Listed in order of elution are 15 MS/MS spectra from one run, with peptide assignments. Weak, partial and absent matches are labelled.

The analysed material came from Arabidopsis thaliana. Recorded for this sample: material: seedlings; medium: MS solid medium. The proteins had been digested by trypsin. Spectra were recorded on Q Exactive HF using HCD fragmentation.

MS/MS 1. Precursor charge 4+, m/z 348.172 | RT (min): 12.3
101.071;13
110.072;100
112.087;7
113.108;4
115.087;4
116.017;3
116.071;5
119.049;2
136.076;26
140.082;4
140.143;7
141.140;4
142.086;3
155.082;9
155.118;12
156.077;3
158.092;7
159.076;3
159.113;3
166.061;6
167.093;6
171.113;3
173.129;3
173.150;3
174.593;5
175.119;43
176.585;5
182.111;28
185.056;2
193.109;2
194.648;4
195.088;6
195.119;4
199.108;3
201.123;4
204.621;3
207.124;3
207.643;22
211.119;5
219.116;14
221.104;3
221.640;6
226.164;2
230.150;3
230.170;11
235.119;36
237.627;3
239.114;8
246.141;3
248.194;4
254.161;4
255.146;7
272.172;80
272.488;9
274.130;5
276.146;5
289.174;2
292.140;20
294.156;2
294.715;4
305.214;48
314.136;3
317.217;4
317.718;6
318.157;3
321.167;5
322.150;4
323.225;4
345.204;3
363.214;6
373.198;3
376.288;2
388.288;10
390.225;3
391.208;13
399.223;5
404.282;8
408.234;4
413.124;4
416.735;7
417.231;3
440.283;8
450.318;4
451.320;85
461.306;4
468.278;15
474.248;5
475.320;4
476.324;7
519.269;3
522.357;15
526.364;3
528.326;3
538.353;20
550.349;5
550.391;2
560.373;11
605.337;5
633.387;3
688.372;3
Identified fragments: imm(H) (110.072) | y2 (272.172) | tag ion (305.214) | y1 (175.119) | imm(Y) (136.076) | b1 (468.278) | a1 (440.283) | y2-NH3 (255.146) | imm(R-NH3) (112.087) | y1-NH3 (158.092) | b2 (605.337) | y2-H2O (254.161) | HC[Carbamidomethyl]D internal (413.124) | b3-H2O (688.372)
Possible sequences:
1) [TMTpro]-YHTHC[Carbamidomethyl]DPR, 90%
Modified residues: a TMTpro tag on the N-terminus and carbamidomethylation on C5
Explained intensity: 37%

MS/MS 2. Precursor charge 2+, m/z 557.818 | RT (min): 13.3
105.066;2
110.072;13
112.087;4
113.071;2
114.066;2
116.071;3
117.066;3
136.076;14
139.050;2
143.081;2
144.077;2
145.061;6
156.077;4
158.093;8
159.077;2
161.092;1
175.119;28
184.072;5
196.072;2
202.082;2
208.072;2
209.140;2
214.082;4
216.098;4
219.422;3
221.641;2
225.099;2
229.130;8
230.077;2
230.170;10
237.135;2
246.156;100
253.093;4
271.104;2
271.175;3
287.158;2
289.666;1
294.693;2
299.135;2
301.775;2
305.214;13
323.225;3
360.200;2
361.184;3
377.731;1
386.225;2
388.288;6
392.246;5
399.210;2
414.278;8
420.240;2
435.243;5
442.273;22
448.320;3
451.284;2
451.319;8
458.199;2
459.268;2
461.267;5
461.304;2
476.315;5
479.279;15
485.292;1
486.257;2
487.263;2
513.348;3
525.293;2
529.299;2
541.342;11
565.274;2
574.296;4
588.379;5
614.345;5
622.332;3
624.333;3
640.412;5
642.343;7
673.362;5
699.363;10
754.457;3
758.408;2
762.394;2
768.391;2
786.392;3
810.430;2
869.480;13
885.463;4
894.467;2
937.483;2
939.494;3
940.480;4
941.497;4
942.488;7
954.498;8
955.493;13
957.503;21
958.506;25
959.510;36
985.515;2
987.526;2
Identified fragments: y2 (246.156) | y1 (175.119) | b1 (442.273) | imm(H) (110.072) | tag ion (305.214) | b5 (869.480) | b2 (541.342) | y2-NH3 (229.130) | a1 (414.278) | y1-NH3 (158.093) | b3 (640.412) | y6 (673.362) | b5^2+ (435.243) | imm(R-NH3) (112.087) | y5 (574.296) | b4 (754.457) | a2 (513.348) | y3 (361.184) | y4-NH3 (458.199) | b4^2+ (377.731)
Possible sequences:
1) [TMTpro]-HVVNDAR, 98%
Modified residues: a TMTpro tag on the N-terminus
Explained intensity: 42%

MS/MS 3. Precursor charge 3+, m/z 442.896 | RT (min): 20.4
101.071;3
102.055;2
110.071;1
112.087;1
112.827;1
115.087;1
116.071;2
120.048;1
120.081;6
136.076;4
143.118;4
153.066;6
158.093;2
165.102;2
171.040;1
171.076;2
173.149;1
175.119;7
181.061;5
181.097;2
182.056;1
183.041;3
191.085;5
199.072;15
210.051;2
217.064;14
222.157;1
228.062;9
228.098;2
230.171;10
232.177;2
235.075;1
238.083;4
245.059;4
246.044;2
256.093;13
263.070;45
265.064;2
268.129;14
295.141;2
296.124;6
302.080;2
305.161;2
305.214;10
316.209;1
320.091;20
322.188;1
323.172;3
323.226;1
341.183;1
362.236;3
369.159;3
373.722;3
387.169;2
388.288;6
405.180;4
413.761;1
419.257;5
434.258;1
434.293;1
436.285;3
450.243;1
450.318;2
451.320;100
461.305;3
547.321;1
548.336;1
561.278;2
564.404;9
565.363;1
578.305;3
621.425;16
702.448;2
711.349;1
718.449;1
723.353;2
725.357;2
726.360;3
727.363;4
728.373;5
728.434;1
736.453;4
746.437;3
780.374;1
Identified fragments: tag ion (305.214) | y1 (175.119) | imm(F) (120.081) | b2 (419.257) | b1 (362.236) | imm(Q) (101.071) | y4 (578.305) | y1-NH3 (158.093) | y4-NH3 (561.278) | y2-NH3 (305.161) | imm(R-NH3) (112.087) | y2 (322.188) | y3 (450.243) | b3 (547.321)
Possible sequences:
1) [TMTpro]-GGQSDQQFR, 90%
Modified residues: a TMTpro tag on the N-terminus
Explained intensity: 10%

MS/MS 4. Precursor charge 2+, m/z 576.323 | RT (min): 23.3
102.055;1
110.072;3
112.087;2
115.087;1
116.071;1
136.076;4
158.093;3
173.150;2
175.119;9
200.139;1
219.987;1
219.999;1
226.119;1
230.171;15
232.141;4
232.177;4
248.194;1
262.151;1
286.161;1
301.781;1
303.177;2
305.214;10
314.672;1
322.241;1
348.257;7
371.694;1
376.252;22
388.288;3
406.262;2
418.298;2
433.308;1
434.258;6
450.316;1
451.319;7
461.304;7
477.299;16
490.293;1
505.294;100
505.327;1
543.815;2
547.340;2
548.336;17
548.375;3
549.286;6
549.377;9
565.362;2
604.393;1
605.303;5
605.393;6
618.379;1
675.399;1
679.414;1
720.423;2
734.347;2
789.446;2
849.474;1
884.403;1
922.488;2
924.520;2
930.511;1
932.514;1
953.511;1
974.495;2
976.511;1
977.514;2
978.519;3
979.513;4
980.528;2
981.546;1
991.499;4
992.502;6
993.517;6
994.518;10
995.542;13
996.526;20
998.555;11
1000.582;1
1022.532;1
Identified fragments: tag ion (305.214) | y1 (175.119) | y6 (605.303) | y1-NH3 (158.093) | b1 (418.298) | b2 (547.340) | imm(R-NH3) (112.087) | y7 (734.347) | b7 (977.514) | b5 (789.446) | b3 (618.379) | y2 (262.151) | imm(E) (102.055) | b4 (675.399)
Possible sequences:
1) [TMTpro]-LEAGNTSR, 90%
Modified residues: a TMTpro tag on the N-terminus
Explained intensity: 11%

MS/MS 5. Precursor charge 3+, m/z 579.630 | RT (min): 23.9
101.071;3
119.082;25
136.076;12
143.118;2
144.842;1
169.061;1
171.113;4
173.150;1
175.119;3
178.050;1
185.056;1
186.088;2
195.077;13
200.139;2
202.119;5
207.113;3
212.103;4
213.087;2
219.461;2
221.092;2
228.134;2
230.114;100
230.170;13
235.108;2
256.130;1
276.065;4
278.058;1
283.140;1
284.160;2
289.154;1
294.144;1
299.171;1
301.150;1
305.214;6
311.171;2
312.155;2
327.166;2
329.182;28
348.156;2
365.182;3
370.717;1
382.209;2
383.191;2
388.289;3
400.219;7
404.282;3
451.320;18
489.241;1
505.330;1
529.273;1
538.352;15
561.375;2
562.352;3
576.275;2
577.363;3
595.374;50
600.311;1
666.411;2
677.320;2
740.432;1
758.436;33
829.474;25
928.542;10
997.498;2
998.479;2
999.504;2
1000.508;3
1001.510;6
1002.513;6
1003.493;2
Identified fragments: tag ion (305.214) | y1 (175.119) | imm(Q) (101.071) | b1 (404.282) | y6 (576.275) | y7 (677.320) | y5 (489.241) | b2 (505.330)
Possible sequences:
1) [TMTpro]-VTQGDGPTTSGAADR, 90%
Modified residues: a TMTpro tag on the N-terminus
Explained intensity: 4%

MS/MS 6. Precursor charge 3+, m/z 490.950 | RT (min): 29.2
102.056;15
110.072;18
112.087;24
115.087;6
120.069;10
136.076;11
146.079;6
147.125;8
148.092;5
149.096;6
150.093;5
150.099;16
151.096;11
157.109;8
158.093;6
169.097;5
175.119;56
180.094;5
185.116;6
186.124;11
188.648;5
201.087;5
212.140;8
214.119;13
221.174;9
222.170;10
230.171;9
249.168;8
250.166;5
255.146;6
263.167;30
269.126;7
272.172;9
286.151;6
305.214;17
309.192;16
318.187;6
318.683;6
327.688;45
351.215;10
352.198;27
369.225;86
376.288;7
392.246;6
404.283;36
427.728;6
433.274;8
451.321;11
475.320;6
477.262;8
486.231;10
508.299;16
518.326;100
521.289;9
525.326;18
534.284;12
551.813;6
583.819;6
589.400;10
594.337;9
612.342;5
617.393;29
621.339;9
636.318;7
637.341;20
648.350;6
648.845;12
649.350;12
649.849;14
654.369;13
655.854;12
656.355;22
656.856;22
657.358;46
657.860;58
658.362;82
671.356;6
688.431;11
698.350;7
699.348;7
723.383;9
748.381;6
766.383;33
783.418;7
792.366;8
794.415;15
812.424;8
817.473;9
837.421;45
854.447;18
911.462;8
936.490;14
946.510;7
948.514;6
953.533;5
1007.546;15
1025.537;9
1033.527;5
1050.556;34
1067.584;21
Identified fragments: b2 (518.326) | y3 (369.225) | y1 (175.119) | y7-NH3 (837.421) | y5^2+ (327.688) | b1 (404.283) | y6-NH3 (766.383) | y4^2+ (263.167) | b3 (617.393) | y3-NH3 (352.198) | imm(R-NH3) (112.087) | y5-NH3 (637.341) | y4 (525.326) | y7 (854.447) | tag ion (305.214) | y4-NH3 (508.299) | imm(E) (102.056) | y8-NH3 (936.490) | y5 (654.369) | NV internal (214.119) | y9^2+ (534.284) | b4 (688.431) | NV-CO internal (186.124) | a3 (589.400) | y3-H2O (351.215) | AEER internal (486.231) | y2 (272.172) | b5 (817.473) | y1-H2O (157.109) | y8^2+ (477.262) | a1 (376.288) | b6 (946.510) | y6 (783.418) | y2-NH3 (255.146) | y3^2+ (185.116) | b7^2+ (551.813) | ER internal (286.151) | y5-H2O^2+ (318.683) | y1-NH3 (158.093) | y7^2+ (427.728) | AE internal (201.087)
Possible sequences:
1) [TMTpro]-VNVAEERPPR, 99%
Modified residues: a TMTpro tag on the N-terminus
Explained intensity: 53%

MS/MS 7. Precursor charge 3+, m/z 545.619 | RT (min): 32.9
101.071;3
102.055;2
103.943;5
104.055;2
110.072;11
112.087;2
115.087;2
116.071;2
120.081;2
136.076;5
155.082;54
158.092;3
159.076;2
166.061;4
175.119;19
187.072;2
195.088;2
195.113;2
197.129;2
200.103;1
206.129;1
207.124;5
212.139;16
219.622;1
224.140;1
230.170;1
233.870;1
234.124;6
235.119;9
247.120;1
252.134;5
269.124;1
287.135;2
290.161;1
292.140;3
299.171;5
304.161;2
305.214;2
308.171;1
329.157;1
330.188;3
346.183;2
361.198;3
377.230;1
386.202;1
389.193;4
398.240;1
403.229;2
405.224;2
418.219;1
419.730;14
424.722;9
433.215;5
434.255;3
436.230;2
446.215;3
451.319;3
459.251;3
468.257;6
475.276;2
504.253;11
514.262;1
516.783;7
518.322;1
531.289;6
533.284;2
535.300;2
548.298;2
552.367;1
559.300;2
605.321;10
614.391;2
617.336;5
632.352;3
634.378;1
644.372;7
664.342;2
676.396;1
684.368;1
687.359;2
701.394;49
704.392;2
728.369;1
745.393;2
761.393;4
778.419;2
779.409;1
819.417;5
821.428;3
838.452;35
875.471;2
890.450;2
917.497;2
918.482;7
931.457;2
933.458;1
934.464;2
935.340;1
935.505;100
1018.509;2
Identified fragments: y1 (175.119) | y6 (504.253) | b3 (605.321) | b5 (819.417) | y5 (433.215) | y7 (617.336) | y1-NH3 (158.092) | imm(Q) (101.071) | b1 (434.255) | b4 (704.392) | imm(R-NH3) (112.087) | y10 (931.457) | y4 (346.183) | b6 (890.450) | tag ion (305.214) | b4-NH3 (687.359) | b2 (548.298) | y8 (745.393) | b7 (1018.509) | imm(E) (102.055) | a4 (676.396) | y8-NH3 (728.369) | y4-NH3 (329.157)
Possible sequences:
1) [TMTpro]-ENGVDAQIASGGGR, 90%
Modified residues: a TMTpro tag on the N-terminus
Explained intensity: 16%
Protein's organism: Arabidopsis thaliana

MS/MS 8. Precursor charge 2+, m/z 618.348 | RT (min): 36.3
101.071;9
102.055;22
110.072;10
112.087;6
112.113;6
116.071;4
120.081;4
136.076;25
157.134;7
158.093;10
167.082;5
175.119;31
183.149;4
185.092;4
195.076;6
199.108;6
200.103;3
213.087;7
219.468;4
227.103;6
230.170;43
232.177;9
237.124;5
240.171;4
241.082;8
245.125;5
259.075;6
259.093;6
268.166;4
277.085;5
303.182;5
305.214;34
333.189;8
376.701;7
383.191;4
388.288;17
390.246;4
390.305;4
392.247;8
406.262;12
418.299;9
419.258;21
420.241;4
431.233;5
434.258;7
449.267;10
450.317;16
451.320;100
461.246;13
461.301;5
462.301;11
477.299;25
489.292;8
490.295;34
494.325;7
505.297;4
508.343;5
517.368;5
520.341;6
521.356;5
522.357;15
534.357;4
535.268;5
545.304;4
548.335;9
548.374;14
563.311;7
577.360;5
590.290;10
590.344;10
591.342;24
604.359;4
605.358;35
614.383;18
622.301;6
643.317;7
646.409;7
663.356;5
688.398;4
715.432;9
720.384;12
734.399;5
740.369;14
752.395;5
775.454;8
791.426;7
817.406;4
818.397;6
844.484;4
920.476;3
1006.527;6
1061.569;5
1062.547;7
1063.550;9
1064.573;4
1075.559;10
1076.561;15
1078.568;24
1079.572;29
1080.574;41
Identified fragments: tag ion (305.214) | y1 (175.119) | imm(E) (102.055) | y4 (461.246) | y5 (590.290) | y1-NH3 (158.093) | imm(Q) (101.071) | b1 (418.299) | b4 (775.454) | b3 (646.409) | y7 (818.397) | imm(R-NH3) (112.087) | y2-NH3 (245.125) | b2 (517.368) | a1 (390.305)
Possible sequences:
1) [TMTpro]-LVEEAQSR, 90%
Modified residues: a TMTpro tag on the N-terminus
Explained intensity: 16%

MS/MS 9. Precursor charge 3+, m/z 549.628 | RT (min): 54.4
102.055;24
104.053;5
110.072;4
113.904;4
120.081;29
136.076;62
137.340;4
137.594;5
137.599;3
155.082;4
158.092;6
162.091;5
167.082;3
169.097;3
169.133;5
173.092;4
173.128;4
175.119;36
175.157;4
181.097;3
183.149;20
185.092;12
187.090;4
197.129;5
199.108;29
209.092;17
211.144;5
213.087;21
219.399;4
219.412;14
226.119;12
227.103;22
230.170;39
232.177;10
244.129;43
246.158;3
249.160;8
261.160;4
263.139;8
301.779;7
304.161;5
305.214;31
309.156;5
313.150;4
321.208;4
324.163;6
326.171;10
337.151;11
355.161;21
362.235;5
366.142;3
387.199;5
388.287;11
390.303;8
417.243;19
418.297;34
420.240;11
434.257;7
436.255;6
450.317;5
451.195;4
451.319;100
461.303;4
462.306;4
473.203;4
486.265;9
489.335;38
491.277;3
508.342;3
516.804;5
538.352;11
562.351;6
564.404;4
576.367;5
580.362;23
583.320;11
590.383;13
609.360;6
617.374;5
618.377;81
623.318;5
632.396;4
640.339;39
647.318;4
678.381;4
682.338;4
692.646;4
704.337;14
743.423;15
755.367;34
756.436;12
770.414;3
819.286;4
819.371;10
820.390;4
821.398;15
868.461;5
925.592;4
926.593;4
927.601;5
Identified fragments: b3 (618.377) | y6-CH4SO (640.339) | b2 (489.335) | y1 (175.119) | y7-CH4SO (755.367) | b1 (418.297) | tag ion (305.214) | imm(E) (102.055) | y6 (704.337) | a3 (590.383) | y5-CH4SO (583.320) | PLD internal (326.171) | y7 (819.371) | y4-CH4SO (486.265) | a1 (390.303) | y5^2+ (324.163) | y1-NH3 (158.092) | imm(M) (104.053) | y3-CH4SO (387.199) | y2 (304.161) | y5 (647.318) | PVM[Oxidation]E internal (473.203) | y3 (451.195)
Possible sequences:
1) [TMTpro]-IAEPLDGPVM[Oxidation]ER, 99%
Modified residues: a TMTpro tag on the N-terminus and oxidation on M10
Explained intensity: 35%

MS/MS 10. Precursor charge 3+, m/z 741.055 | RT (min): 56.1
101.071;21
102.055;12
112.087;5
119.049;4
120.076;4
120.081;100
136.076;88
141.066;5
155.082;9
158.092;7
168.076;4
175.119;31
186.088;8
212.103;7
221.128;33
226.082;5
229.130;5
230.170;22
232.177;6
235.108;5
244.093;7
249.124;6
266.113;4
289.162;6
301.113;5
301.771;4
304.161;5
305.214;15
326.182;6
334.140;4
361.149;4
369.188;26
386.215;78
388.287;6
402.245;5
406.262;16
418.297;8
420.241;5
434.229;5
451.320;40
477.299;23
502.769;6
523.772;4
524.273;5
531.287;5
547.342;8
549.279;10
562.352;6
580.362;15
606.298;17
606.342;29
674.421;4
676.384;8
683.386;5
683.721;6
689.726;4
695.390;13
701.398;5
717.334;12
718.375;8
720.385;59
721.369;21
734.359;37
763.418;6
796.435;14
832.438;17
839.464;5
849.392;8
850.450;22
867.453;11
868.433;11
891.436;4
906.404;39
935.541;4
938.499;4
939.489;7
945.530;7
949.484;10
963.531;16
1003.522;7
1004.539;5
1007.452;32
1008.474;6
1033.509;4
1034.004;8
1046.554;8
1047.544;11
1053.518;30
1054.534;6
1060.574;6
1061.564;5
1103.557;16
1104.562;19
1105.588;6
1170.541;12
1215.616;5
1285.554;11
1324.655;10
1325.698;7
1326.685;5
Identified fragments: imm(Y) (136.076) | y1 (451.320) | b5 (850.450) | imm(Q) (101.071) | b5-H2O (832.438) | b6 (963.531) | tag ion (305.214) | y2 (580.362) | y4 (796.435) | y3 (695.390) | imm(E) (102.055) | b2 (547.342) | b1 (418.297) | b3 (676.384) | b6-H2O (945.530) | b4 (763.418) | y2-H2O (562.352) | a6 (935.541)
Possible sequences:
1) [TMTpro]-LEESSLYGNQTDEK[TMTpro], 99%
Modified residues: a TMTpro tag on the N-terminus and a TMTpro tag on K14
Explained intensity: 24%

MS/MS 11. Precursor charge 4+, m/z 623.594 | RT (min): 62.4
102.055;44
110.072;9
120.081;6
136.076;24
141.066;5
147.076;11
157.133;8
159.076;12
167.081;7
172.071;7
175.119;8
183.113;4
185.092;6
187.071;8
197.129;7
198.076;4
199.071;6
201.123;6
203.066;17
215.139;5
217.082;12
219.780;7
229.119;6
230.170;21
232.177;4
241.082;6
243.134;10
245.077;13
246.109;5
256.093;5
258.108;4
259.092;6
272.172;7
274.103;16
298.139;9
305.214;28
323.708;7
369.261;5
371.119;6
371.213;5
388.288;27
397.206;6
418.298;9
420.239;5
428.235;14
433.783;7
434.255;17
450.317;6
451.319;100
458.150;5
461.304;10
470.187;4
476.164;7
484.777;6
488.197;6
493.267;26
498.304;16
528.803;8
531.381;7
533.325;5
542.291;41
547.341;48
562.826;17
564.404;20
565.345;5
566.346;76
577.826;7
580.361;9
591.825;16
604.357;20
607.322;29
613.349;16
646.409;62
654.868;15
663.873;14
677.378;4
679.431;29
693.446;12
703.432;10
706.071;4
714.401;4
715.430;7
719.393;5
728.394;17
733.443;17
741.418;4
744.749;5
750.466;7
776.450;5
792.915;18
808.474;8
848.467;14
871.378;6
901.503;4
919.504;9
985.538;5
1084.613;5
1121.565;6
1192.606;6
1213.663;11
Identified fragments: imm(E) (102.055) | tag ion (305.214) | b8^2+ (792.915) | b7^2+ (728.394) | b4^2+ (562.826) | b3^2+ (498.304) | b5^2+ (613.349) | b6-H2O^2+ (654.868) | b6^2+ (663.873) | y2-H2O (243.134) | y4 (808.474) | b2^2+ (433.783) | b1^2+ (369.261) | b7-H2O^2+ (719.393) | b10^3+ (706.071)
Possible sequences:
1) [TMTpro]-K[TMTpro]EEETTEEVK[TMTpro]DEL, 90%
Modified residues: a TMTpro tag on the N-terminus, a TMTpro tag on K1 and a TMTpro tag on K10
Explained intensity: 17%

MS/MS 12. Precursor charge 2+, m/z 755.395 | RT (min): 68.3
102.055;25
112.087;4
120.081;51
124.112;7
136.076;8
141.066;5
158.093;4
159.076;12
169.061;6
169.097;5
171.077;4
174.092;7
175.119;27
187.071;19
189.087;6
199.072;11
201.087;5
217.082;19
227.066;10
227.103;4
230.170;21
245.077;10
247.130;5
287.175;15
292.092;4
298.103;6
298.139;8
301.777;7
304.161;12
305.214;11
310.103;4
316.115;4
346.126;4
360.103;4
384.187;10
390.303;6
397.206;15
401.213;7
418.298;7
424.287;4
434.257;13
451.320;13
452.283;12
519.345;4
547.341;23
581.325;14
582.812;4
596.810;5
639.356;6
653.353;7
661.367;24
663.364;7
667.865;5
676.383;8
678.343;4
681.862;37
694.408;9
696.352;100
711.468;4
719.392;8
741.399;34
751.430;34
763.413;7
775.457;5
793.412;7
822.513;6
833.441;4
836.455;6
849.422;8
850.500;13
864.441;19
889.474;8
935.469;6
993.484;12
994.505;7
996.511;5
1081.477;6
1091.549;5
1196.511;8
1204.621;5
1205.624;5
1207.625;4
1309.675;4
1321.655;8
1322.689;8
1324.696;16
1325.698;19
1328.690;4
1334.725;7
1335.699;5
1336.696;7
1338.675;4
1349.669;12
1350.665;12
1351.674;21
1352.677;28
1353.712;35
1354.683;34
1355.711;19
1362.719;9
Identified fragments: imm(F) (120.081) | y1 (175.119) | imm(E) (102.055) | y5 (661.367) | y2 (304.161) | tag ion (305.214) | y3-NH3 (384.187) | y7 (889.474) | b5 (849.422) | b9 iso1 (1336.696) | y3 (401.213) | y9 (1091.549) | b6 (996.511) | b9 (1335.699) | imm(R-NH3) (112.087) | y1-NH3 (158.093)
Possible sequences:
1) [TMTpro]-NSDLDFLPER, 90%
Modified residues: a TMTpro tag on the N-terminus
Explained intensity: 18%

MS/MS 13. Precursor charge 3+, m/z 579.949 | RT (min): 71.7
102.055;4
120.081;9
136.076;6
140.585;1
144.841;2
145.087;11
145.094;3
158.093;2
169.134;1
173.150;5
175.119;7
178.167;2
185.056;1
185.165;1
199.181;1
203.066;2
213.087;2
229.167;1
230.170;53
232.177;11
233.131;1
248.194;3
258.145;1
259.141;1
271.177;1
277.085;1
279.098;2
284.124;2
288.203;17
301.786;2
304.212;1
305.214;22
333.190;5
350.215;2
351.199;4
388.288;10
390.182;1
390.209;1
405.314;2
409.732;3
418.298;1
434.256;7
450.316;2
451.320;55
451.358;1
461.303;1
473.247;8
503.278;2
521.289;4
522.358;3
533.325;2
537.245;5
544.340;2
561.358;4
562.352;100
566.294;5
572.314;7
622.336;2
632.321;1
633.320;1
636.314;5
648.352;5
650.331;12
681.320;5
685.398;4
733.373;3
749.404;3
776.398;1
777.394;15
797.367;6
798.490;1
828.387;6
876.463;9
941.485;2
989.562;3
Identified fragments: tag ion (305.214) | y2 (288.203) | b3 (650.331) | imm(F) (120.081) | b1 (434.256) | y1 (175.119) | y6 (828.387) | b4 (797.367) | imm(Y) (136.076) | y5 (681.320) | y4 (566.294) | b2 (521.289) | imm(E) (102.055) | b4-CH4SO (733.373) | b2-H2O (503.278) | a3 (622.336) | y1-NH3 (158.093) | y2-NH3 (271.177) | b3-H2O (632.321)
Possible sequences:
1) [TMTpro]-ESEM[Oxidation]IFDYDLR, 99%
Modified residues: a TMTpro tag on the N-terminus and oxidation on M4
Explained intensity: 24%
Probably co-isolated: [TMTpro]-EVDEVLLVGGM[Oxidation]TR (3+), giving b2 (533.325) | y5 (537.245) | y6 (636.314) | b3 (648.352) | b4 (777.394) | b5 (876.463)

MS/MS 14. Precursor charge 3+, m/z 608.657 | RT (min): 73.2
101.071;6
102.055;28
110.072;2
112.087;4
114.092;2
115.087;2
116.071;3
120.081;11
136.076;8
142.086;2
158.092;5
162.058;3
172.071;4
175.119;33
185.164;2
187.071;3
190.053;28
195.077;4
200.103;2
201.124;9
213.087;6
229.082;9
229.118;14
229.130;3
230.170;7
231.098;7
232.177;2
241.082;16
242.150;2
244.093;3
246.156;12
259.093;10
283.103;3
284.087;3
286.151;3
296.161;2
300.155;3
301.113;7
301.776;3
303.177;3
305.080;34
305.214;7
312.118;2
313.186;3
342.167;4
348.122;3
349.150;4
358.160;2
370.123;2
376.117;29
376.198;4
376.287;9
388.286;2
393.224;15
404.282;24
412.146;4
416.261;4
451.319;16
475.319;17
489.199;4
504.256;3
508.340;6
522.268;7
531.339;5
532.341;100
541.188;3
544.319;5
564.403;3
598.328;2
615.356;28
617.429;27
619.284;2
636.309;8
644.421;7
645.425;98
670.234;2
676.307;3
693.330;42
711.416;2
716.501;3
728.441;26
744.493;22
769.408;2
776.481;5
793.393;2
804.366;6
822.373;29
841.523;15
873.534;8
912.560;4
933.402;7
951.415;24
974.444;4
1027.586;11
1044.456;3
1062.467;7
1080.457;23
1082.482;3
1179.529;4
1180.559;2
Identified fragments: b3 (532.341) | b4 (645.425) | y6 (693.330) | y1 (175.119) | y7 (822.373) | imm(E) (102.055) | a4 (617.429) | y8 (951.415) | b1 (404.282) | y9 (1080.457) | b5 (744.493) | b2 (475.319) | EE-H2O internal (241.082) | y3 (393.224) | VE internal (229.118) | y2 (246.156) | imm(F) (120.081) | EE internal (259.093) | a1 (376.287) | VE-CO internal (201.124) | b6 (873.534) | y5 (636.309) | tag ion (305.214) | y4 (522.268) | EE-CO internal (231.098) | y8-H2O (933.402) | EGN internal (301.113) | y7-H2O (804.366) | y1-NH3 (158.092) | y3-NH3 (376.198) | GN internal (172.071) | y10 (1179.529) | imm(R-NH3) (112.087) | y2-NH3 (229.130) | EG internal (187.071) | EGN-H2O internal (283.103) | y4-H2O (504.256) | y6-NH3 (676.307) | NE internal (244.093) | a5 (716.501) | y5-NH3 (619.284) | AGI internal (242.150) | VEE internal (358.160)
Possible sequences:
1) [TMTpro]-VAGIVEEEGNEFAR, 90%
Modified residues: a TMTpro tag on the N-terminus
Explained intensity: 65%

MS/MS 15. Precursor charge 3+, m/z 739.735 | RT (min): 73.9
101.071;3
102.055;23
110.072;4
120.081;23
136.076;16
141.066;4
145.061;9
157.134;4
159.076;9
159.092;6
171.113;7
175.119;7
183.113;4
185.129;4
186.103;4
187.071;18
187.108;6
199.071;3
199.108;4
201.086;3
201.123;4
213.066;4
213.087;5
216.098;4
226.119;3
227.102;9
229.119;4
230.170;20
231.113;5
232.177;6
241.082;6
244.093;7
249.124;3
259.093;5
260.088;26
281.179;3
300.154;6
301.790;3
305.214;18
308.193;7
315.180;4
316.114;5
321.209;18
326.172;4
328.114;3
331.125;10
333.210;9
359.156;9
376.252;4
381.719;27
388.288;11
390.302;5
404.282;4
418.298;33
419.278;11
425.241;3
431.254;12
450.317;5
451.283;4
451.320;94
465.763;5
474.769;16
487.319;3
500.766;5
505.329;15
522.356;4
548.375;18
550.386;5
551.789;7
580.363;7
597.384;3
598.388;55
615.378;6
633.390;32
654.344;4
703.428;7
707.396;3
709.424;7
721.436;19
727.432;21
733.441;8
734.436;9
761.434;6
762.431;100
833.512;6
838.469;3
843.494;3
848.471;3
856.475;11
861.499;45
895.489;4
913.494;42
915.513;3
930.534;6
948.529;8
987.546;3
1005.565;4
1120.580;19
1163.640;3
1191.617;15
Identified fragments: b4 (762.431) | y1 (451.320) | y2 (598.388) | b5 (861.499) | y5 (913.494) | b1 (418.298) | b3 (633.390) | SGD internal (260.088) | imm(F) (120.081) | imm(E) (102.055) | y3 (727.432) | b8 (1120.580) | tag ion (305.214) | DA internal (187.071) | b9 (1191.617) | b2 (505.329) | y4 (856.475) | SGDA internal (331.125) | DA-CO internal (159.076) | a4 (734.436) | SG internal (145.061) | VSGD internal (359.156) | b6 (948.529) | y3-H2O (709.424) | LG internal (171.113) | GDA internal (244.093) | EE-H2O internal (241.082) | DAL internal (300.154) | b3-H2O (615.378) | VS internal (187.108) | GEE internal (316.114) | EE internal (259.093) | a1 (390.302) | EV internal (229.119) | AL-CO internal (157.134) | SQ internal (216.098) | EV-CO internal (201.123) | y5-H2O (895.489) | AL internal (185.129) | y4-H2O (838.469) | imm(Q) (101.071) | b5-H2O (843.494) | b7-H2O (987.546) | b2-H2O (487.319)
Possible sequences:
1) [TMTpro]-ISQEVSGDALGEEFK[TMTpro], 50%
2) [TMTpro]-LSQEVSGDALGEEFK[TMTpro], 50%